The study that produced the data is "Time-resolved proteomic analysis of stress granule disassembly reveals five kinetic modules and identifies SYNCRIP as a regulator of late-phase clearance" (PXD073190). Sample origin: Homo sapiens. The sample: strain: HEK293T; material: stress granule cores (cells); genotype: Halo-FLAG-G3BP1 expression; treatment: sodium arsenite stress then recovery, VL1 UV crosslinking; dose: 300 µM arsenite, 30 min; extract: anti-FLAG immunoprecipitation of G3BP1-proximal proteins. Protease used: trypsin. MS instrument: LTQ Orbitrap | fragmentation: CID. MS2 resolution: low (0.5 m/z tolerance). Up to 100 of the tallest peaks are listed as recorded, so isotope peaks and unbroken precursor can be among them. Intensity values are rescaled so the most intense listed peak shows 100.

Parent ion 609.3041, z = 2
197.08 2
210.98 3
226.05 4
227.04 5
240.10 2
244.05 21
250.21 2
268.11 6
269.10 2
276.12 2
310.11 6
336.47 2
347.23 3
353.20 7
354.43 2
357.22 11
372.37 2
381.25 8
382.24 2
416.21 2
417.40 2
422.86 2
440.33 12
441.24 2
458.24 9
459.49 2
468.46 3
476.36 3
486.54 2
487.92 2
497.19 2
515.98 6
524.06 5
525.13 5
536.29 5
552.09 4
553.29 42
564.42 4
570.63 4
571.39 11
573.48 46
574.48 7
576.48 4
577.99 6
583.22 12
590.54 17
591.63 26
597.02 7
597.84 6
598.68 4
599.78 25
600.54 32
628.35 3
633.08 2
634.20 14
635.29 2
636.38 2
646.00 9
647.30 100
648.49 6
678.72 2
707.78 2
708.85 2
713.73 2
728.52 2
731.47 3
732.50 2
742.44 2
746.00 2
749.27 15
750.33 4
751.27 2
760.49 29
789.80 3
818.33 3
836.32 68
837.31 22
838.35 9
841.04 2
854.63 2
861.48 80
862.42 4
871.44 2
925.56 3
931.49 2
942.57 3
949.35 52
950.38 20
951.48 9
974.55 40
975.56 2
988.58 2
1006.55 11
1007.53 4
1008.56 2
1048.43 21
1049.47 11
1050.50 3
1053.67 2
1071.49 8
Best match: DKDSGSSSPLPK
Match confidence: 45%
Interpreted peaks:
- b(2) or y(2), 244.05
- y(3), 357.22
- b(6), 590.54
- parent-H2O 2+, 600.54
- y(6), 628.35
- b(9), 861.48
- b(9) isotope, 862.42
- y(10), 974.55
- y(10) isotope, 975.56
- b(11), 1071.49